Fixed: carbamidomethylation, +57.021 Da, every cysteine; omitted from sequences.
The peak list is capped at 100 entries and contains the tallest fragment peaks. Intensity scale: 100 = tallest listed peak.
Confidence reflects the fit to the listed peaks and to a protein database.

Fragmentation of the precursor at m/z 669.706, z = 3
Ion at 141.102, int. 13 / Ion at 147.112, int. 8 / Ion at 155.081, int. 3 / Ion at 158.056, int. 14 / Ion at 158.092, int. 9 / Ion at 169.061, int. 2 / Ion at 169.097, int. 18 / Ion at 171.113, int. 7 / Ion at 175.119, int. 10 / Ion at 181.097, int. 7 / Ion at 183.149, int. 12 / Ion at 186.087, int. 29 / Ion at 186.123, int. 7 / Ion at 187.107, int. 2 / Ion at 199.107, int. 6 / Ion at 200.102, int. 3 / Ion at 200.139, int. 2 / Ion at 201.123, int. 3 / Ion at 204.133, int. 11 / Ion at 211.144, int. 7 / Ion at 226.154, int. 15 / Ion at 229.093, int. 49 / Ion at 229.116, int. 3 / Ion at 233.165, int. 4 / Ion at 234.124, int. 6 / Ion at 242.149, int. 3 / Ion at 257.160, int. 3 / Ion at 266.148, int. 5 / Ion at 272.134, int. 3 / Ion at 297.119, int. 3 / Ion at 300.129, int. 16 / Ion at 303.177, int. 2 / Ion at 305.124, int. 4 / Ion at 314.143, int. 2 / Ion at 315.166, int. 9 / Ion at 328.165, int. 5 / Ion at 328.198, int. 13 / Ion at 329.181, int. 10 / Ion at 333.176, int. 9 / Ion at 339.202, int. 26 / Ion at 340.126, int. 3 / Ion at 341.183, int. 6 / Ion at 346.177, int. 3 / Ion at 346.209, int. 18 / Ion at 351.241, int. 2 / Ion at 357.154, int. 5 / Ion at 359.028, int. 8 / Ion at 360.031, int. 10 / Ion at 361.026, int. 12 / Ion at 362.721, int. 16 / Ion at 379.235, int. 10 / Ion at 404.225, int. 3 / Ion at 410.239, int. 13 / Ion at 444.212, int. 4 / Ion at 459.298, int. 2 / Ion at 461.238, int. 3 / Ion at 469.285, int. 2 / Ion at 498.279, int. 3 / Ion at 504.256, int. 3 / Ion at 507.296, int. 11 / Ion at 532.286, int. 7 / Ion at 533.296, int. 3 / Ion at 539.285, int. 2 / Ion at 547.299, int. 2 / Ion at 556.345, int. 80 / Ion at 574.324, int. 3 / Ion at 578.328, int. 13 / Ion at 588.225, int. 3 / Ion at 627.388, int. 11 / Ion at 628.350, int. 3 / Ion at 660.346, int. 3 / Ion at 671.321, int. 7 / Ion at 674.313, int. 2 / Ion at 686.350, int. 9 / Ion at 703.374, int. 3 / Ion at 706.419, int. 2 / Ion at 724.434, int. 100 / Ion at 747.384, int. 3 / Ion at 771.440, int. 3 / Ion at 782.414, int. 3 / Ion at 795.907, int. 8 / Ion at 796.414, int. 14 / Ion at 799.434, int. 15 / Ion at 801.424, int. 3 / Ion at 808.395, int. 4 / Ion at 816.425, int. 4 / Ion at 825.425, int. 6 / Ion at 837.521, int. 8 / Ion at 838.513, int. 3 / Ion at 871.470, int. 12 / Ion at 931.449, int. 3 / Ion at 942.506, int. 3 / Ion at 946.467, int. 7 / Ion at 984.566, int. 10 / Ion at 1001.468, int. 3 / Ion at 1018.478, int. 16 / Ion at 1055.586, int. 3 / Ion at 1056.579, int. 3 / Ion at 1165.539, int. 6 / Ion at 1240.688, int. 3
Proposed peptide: [Carbamyl]-ANAGKPKDPTFIPAPIQAK
Estimated confidence: 0.99
Explained intensity: 53%
Bonds covered: 11 of 18
Protein's organism: Homo sapiens
Observed mass: 2006.096 Da
Identified fragments: 147.112 [y1], 200.139 [y2-H2O], 201.123 [y2-NH3], 229.093 [b2], 234.124 [b5-H2O++], 257.160 [int AGK], 266.148 [int PAP], 272.134 [a3], 300.129 [b3], 328.165 [int PTF-H2O], 328.198 [y3-H2O], 329.181 [y3-NH3], 339.202 [int PIQ], 340.126 [b4-NH3], 341.183 [int PKD], 346.177 [int PTF], 346.209 [y3], 357.154 [b4], 362.721 [y7++], 379.235 [int IPAP], 410.239 [int APIQ], 459.298 [y4], 507.296 [int PAPIQ], 539.285 [int PKDPT], 556.345 [y5], 578.328 [int PAPIQA], 627.388 [y6], 686.350 [int PKDPTF], 724.434 [y7], 808.395 [b8-NH3], 825.425 [b8], 837.521 [y8]

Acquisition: The sample is from Homo sapiens. Sample details: material: lung tissue; clinical group: lung squamous cell carcinoma tumor; method: label-free LC-MS/MS, Q Exactive, basic reversed-phase fractionation; fraction: bRPLC fraction 09. Protease used: trypsin. Fragmentation used: HCD.